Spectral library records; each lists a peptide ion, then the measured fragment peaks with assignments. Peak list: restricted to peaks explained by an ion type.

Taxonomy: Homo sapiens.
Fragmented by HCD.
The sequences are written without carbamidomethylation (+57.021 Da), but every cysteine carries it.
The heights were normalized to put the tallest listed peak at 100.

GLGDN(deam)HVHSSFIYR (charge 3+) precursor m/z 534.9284
110.072 16 immonium H
120.081 3 immonium F
136.076 3 immonium Y
143.118 100 a2+
158.093 3 y1-NH3+
171.113 16 b2+
175.119 13 y1+
207.089 2 internal HS-H2O
209.140 10 internal HV-CO
225.099 10 internal HS
228.135 2 b3+
237.135 14 internal HV
253.094 9 internal N(deam)H
321.156 5 y2-NH3+
338.183 8 y2+
352.162 6 internal N(deam)HV
368.121 4 internal DN(deam)H
425.143 21 internal GDN(deam)H
434.240 1 y3-NH3+
435.224 1 internal SSFI
446.229 4 y7-H2O++
451.197 1 b9-NH3++
451.267 6 y3+
455.234 4 y7++
467.190 2 internal DN(deam)HV
495.763 2 y8-H2O++
504.767 2 y8++
564.293 3 y9-H2O++
573.297 13 y9++
598.337 9 y4+
621.807 5 y10-H2O++
630.813 9 y10++
679.322 1 y11-H2O++
685.369 18 y5+
688.325 2 y11++
707.831 12 y12-H2O++
716.837 22 y12++
754.391 3 y6-H2O+
772.400 45 y6+
891.449 10 y7-H2O+
909.460 85 y7+
990.519 2 y8-H2O+
991.517 2 y8-H2O+ isotope
1008.529 28 y8+
Reliability: 0.99

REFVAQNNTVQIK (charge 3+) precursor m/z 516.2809
129.102 4 y1-H2O+
130.086 6 y1-NH3+
147.112 16 y1+
183.112 9 internal TV-H2O
200.103 12 internal AQ
201.123 5 internal TV
229.093 17 internal NN
243.108 3 internal QN
260.196 17 y2+
266.647 4 b4++
286.150 4 b2+
302.165 25 b5++
342.704 3 y6-H2O++
366.195 5 b6++
370.245 5 y3-H2O+
371.229 4 y3-NH3+
388.255 13 y3+
400.221 3 y7-NH3++
408.732 4 y7++
414.703 4 b7-NH3++
423.215 7 b7++
433.218 32 b3+
447.223 4 internal EFVA
463.758 7 y8-H2O++
471.723 5 b8-NH3++
472.763 5 y8++
480.241 5 b8++
487.325 32 y4+
504.293 11 a4+
510.279 13 precursor-H2O+++
510.607 31 precursor-NH3+++
521.759 6 b9-H2O++
522.249 12 b9-NH3++
530.761 12 b9++
532.287 100 b4+
575.331 6 a5+
588.370 40 y5+
603.324 92 b5+
635.808 3 b11-NH3++
684.397 3 y6-H2O+
685.391 7 y6-NH3+
702.412 26 y6+
731.381 38 b6+
799.431 21 y7-NH3+
816.456 43 y7+
845.424 11 b7+
927.482 12 y8-NH3+
944.509 5 y8+
959.473 4 b8+
998.531 2 y9-NH3+
Reliability: 0.99